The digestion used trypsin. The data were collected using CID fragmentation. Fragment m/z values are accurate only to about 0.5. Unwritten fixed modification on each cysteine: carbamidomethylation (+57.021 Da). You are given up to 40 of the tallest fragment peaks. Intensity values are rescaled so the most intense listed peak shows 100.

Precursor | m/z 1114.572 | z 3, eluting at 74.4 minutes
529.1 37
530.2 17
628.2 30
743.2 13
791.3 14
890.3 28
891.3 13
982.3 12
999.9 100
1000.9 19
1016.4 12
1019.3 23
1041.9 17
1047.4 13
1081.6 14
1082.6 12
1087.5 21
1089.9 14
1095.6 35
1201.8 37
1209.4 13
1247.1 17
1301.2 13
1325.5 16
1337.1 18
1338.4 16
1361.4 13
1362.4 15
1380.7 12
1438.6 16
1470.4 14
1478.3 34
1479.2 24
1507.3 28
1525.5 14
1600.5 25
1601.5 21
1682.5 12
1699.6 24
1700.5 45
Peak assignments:
1201.8 y(22)^2
1478.3 y(28)^2
1507.3 y(29)^2
1087.5 y(20)^2
1337.1 y(25)^2
1081.6 y(31)^3
791.3 y(7)
743.2 y(13)^2
1380.7 y(26)^2
1016.4 y(9)-NH3
Suggested sequence: VTQGPVSATVEVTSPTGFVQSHVLEDVSQ[+0.9840]SVR (confidence 0.60); alternatively VTQGPVSATVEVTSPTGFVQ[+0.9840]SHVLEDVSQSVR (confidence 0.10); alternatively VTQGPVSATVEVTSPTGFVQSHVLEDVSQSVR via the M+1 peak (confidence 0.05)
Precursor neutral mass: 3340.694 Da